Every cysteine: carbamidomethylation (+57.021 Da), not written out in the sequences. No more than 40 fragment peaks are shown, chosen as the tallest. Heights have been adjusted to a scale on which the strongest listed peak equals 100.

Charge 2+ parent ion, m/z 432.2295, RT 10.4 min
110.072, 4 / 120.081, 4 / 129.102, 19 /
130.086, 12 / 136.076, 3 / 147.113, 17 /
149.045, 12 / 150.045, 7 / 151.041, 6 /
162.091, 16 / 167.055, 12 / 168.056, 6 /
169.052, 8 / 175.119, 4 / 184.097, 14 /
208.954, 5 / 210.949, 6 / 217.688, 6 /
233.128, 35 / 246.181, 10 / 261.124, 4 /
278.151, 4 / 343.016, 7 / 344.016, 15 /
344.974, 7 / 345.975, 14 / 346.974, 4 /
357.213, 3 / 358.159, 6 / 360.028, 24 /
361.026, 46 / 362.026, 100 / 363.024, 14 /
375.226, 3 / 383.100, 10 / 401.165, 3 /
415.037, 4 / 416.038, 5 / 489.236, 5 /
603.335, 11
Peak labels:
147.113	y1 +K
246.181	y2 +V
375.226	y3 +E
603.335	y5 +LD
261.124	b2 +M(ox)I
489.236	b4 +LD
129.102	y1-18
130.086	y1-17
357.213	y3-18
358.159	int. LDE
Call: M(ox)ILDEVK - near certain
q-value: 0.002
Protein match: Dystrophin (Dmd, P11531)
Measured neutral mass: 862.444 Da
Residues the ladder does not order: M1-I2, L3-D4

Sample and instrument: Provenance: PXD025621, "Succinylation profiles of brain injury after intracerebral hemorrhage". The sample is from Mus musculus. The sample: strain: C57BL/6; material: brain tissue; treatment: sham (saline injection); time: 3 days after surgery; extract: succinyllysine-enriched peptides. Proteolysis was carried out with trypsin. Precursors were fragmented using HCD; instrument: Q Exactive HF.